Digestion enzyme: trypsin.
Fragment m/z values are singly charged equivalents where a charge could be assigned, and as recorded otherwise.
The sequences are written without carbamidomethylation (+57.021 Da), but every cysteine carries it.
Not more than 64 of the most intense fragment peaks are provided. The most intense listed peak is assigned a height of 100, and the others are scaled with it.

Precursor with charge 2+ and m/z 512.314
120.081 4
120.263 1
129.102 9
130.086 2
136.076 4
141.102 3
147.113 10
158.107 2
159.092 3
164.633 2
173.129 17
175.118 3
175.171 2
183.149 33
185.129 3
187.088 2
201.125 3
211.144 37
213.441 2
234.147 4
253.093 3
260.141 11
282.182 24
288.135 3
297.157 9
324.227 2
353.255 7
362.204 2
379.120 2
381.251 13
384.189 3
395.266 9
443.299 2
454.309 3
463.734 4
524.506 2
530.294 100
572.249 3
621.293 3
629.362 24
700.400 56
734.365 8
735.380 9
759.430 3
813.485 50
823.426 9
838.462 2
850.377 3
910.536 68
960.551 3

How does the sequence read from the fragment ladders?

Precursor m/z 512.314 at 2+ works out to 1022.613 Da neutral mass.

With water plus a proton (19.018) as the starting point, the y ladder from the C-terminus reads:
y1 147.113: +128.095 = K
y2 234.147: +87.034 = S
y3 362.204: +128.057 = Q
y5 530.294: +168.090 = a mass that would fit A + P
y6 629.362: +99.068 = V
y7 700.400: +71.038 = A
y8 813.485: +113.085 = L/I
y9 910.536: +97.051 = P
From the final y ion to the whole peptide (MH+): 113.08 = L/I

Here is the b series, read from the N-terminus and starting from a proton (1.007):
b2 211.144: +210.137 = a mass that would fit L/I + P
b3 324.227: +113.083 = L/I
b4 395.266: +71.039 = A

Partial sequence: LPLAV<gap 168.090>QSK. Read L as L or I.

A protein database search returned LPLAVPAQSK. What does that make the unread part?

168.090 = PA (calculated 168.090)
Calculated mass 1022.612 Da; observed 1022.613 Da.

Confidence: 99%
Peak labels:
ion	m/z
y1	147.11
y2	234.15
y3	362.20
y5	530.29
y6	629.36
y7	700.40
y8	813.49
y9	910.54
b2	211.14
b3	324.23
b4	395.27
y1-H2O	129.10
y1-NH3	130.09
a2	183.15
int LA	185.13
int PLA	282.18
int PAQ	297.16
int PLAV	381.25
int PAQS	384.19